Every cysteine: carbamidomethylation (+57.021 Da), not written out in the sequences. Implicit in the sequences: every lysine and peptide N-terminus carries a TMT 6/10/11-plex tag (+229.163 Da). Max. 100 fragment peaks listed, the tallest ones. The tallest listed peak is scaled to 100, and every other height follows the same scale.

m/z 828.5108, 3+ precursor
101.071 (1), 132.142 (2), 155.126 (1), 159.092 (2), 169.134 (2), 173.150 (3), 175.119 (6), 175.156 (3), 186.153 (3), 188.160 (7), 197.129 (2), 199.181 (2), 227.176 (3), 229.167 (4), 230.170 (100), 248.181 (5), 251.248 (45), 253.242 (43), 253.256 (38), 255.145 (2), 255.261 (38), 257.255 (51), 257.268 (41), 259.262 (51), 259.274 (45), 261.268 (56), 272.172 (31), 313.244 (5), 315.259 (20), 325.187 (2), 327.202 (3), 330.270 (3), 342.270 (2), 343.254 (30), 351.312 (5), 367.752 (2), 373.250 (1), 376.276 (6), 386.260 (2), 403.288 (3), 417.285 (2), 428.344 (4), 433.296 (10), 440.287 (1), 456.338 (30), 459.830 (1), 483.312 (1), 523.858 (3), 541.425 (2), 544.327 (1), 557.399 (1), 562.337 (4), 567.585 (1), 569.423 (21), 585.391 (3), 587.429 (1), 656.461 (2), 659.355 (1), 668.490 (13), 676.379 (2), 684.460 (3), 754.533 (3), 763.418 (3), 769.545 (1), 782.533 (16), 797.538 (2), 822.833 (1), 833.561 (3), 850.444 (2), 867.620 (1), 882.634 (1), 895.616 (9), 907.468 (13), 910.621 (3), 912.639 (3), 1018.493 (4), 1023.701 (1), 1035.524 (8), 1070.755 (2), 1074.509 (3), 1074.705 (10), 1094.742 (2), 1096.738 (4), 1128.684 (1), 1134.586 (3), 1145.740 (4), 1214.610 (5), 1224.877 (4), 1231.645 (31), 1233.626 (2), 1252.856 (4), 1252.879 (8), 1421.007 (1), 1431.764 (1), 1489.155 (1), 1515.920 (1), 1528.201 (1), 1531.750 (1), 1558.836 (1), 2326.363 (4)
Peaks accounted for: 376.276 -> y1; 433.296 -> y2; 562.337 -> y3; 676.379 -> y4; 763.418 -> y5; 850.444 -> y6; 907.468 -> y7; 1035.524 -> y8; 1134.586 -> y9; 1231.645 -> y10; 343.254 -> b1; 456.338 -> b2; 569.423 -> b3; 668.490 -> b4; 782.533 -> b5; 895.616 -> b6; 1252.879 -> b7; 544.327 -> y3-H2O; 659.355 -> y4-NH3; 1018.493 -> y8-NH3; 1214.610 -> y10-NH3; 315.259 -> a1; 428.344 -> a2; 541.425 -> a3; 754.533 -> a5; 867.620 -> a6; 1224.877 -> a7; 822.833 -> precursor-NH3³⁺; 325.187 -> internal-PVQ; 327.202 -> internal-IVN; 440.287 -> internal-IIVN; 585.391 -> internal-NLK; 684.460 -> internal-VNLK; 101.071 -> immonium Q; 230.170 -> intact tag
Peptide: IIIVNLKPVQGSSNEGK
Certainty: confident
Modified residues: only the fixed ones
Molecular formula: C103[13C]12H198N25[15N]3O31
Calculated monoisotopic mass: 2482.5091 Da
Precursor mass error: +0.6 ppm
Backbone bonds with an ion: 16 of 16
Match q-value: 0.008
Specificity: one end was not made by the enzyme
Order taken from the database: none

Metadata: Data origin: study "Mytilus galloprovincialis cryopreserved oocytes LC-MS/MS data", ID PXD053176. This sample is of Mytilus galloprovincialis origin. Experimental condition: material: oocytes; multiplexed conditions: seawater control, DMSO 1.5 M, ethylene glycol 1.5 M, each cryoprotectant with flash freezing or monitored slow freezing; fraction: 8. Digest: trypsin. Run on LTQ Orbitrap Elite.